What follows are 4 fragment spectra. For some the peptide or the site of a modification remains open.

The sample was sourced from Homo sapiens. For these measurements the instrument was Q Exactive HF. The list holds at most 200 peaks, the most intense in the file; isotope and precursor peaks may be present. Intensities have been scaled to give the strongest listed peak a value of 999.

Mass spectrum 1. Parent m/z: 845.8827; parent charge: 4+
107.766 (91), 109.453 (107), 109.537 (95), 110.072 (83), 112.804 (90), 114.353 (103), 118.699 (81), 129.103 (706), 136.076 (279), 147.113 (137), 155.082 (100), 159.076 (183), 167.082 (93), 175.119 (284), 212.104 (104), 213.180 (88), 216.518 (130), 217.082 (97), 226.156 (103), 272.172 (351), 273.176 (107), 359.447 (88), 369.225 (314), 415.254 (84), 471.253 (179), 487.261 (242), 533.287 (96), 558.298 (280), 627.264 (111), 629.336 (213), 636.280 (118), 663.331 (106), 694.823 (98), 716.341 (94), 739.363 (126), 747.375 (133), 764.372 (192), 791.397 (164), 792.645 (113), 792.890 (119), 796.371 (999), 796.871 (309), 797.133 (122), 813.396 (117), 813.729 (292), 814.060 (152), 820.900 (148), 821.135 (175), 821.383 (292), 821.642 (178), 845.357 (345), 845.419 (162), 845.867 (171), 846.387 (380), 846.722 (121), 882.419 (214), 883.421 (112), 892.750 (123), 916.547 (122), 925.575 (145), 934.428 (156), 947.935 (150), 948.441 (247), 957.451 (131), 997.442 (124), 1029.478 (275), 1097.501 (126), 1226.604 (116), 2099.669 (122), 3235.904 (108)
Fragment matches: no assignments
Peptide matches: no reliable match
Precursor neutral mass: 3379.502 Da

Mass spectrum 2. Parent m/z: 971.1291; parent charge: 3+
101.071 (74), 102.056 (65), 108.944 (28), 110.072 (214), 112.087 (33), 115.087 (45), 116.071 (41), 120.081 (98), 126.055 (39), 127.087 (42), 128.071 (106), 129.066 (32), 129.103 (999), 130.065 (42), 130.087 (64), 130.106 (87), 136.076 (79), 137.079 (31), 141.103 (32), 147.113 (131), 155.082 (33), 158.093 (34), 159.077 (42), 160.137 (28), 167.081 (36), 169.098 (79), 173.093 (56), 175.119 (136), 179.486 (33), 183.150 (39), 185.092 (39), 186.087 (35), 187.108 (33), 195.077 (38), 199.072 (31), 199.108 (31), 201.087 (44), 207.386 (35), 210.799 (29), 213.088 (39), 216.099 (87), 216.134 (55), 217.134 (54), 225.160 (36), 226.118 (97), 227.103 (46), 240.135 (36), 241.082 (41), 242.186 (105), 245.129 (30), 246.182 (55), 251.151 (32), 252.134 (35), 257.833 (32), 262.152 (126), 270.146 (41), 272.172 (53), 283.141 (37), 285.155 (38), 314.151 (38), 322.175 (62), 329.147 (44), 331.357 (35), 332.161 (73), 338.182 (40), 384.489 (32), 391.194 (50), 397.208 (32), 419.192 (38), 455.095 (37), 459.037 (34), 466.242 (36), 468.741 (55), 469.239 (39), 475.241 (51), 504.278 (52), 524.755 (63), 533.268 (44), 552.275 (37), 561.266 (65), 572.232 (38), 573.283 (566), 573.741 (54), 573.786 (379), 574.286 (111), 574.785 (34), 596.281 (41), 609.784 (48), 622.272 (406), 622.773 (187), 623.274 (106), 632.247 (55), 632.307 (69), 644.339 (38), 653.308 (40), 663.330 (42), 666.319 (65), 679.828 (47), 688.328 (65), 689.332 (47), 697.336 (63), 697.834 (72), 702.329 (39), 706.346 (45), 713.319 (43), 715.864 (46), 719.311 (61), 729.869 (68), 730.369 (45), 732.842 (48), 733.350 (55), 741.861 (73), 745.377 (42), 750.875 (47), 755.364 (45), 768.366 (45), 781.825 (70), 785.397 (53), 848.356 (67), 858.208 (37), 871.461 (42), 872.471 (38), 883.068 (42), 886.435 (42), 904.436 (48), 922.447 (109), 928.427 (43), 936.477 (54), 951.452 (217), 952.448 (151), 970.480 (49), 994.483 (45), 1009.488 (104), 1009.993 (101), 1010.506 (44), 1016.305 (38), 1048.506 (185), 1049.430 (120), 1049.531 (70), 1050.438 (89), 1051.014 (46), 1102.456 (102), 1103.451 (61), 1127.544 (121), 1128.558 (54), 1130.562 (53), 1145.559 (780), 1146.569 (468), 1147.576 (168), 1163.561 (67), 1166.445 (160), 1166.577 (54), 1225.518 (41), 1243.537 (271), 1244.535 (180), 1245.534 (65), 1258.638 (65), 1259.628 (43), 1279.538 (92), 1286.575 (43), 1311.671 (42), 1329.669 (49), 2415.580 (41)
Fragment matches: no assignments
Peptide matches: no reliable match
Precursor neutral mass: 2910.365 Da

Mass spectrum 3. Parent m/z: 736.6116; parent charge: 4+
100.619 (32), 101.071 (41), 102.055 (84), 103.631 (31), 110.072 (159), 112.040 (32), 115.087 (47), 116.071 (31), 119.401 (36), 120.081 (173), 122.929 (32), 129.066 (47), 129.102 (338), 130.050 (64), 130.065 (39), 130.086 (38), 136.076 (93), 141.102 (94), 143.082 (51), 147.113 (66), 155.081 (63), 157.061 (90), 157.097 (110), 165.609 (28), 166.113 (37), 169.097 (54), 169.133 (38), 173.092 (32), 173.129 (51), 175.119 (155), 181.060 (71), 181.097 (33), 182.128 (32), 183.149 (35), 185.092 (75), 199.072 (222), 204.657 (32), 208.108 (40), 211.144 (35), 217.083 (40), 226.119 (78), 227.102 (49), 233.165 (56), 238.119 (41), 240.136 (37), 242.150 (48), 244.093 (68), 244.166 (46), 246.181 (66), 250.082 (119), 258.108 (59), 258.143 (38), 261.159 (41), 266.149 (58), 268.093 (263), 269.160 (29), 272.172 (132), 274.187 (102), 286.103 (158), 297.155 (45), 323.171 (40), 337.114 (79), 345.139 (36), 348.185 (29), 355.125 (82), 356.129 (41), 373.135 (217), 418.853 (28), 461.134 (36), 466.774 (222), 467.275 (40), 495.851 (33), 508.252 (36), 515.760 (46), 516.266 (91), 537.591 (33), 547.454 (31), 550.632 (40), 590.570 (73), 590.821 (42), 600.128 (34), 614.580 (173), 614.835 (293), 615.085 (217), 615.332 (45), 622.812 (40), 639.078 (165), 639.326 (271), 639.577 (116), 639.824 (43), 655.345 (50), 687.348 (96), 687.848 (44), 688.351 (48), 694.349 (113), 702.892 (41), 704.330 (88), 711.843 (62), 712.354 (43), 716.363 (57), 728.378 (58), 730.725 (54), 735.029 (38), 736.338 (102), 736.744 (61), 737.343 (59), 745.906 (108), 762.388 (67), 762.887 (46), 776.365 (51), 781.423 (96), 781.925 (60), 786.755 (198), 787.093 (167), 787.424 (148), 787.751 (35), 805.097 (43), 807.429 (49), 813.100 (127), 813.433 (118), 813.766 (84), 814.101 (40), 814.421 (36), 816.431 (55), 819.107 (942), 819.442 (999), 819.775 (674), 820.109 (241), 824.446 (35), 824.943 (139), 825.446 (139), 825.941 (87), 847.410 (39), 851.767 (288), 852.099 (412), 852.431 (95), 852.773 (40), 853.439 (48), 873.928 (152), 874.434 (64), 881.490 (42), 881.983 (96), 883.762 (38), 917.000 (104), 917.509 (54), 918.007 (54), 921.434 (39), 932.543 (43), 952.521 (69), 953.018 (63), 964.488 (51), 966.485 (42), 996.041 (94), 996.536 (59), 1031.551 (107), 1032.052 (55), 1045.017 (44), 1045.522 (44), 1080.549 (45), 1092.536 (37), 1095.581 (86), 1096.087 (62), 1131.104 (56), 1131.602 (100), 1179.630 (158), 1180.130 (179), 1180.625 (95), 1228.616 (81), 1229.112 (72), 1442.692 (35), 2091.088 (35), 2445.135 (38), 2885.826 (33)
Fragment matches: 102.055 -> a_1, 120.081 -> imm(F), 130.050 -> b_1, 175.119 -> y_1, 199.072 -> b_2-H2O, 217.083 -> b_2, 226.119 -> internal-PAG, 266.149 -> internal-PPA, 274.187 -> y_2, 286.103 -> b_3-H2O, 297.155 -> internal-PAGA, 323.171 -> internal-PPAG, 373.135 -> b_4-H2O, 466.774 -> y_8-H3PO4++, 467.275 -> y_8-H3PO4++ M+1, 515.760 -> y_8++, 622.812 -> y_10++, 745.906 -> y_13-H3PO4++, 781.423 -> y_14-H3PO4++, 781.925 -> y_14-H3PO4++ M+1, 824.943 -> y_15-H3PO4++, 825.446 -> y_15-H3PO4++ M+1, 825.941 -> y_15-H3PO4++ M+2, 851.767 -> y_25+++, 852.099 -> y_25+++ M+1, 852.431 -> y_25+++ M+2, 852.773 -> y_25+++ M+3, 873.928 -> y_15++, 874.434 -> y_15++ M+1, 881.490 -> y_16-H3PO4++, 917.000 -> y_17-H3PO4++, 917.509 -> y_17-H3PO4++ M+1, 918.007 -> y_17-H3PO4++ M+2, 932.543 -> y_8-H3PO4, 952.521 -> y_18-H3PO4++, 953.018 -> y_18-H3PO4++ M+1, 996.041 -> y_19-H3PO4++, 996.536 -> y_19-H3PO4++ M+1, 1031.551 -> y_20-H3PO4++, 1032.052 -> y_20-H3PO4++ M+1, 1045.017 -> y_19++, 1045.522 -> y_19++ M+1, 1080.549 -> y_20++, 1095.581 -> y_22-H3PO4++, 1096.087 -> y_22-H3PO4++ M+1, 1131.104 -> y_23-H3PO4++, 1131.602 -> y_23-H3PO4++ M+1, 1179.630 -> y_24-H3PO4++, 1180.130 -> y_24-H3PO4++ M+1, 1180.625 -> y_24-H3PO4++ M+2, 1228.616 -> y_24++, 1229.112 -> y_24++ M+1, 1442.692 -> b_17
Peptide matches: {"[Acetyl]-SSSSPPAGAASAAISASEKVDGFTRKS[Phospho]VR": 0.60, "[Acetyl]-SSSSPPAGAASAAISASEKVDGFT[Phospho]RKSVR": 0.35}
Source protein: Serine/threonine-protein phosphatase 2A 56 kDa regulatory subunit alpha isoform (PPP2R5A, Q15172)
Precursor neutral mass: 2942.417 Da

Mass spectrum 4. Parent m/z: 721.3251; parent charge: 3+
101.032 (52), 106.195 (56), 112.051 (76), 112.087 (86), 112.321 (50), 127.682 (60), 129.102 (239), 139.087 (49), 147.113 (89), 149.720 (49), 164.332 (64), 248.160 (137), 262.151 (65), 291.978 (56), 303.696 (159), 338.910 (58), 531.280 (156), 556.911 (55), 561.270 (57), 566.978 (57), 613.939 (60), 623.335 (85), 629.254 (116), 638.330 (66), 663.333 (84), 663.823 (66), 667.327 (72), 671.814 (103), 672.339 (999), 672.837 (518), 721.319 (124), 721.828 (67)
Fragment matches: no assignments
Peptide matches: none found
Precursor neutral mass: 2160.953 Da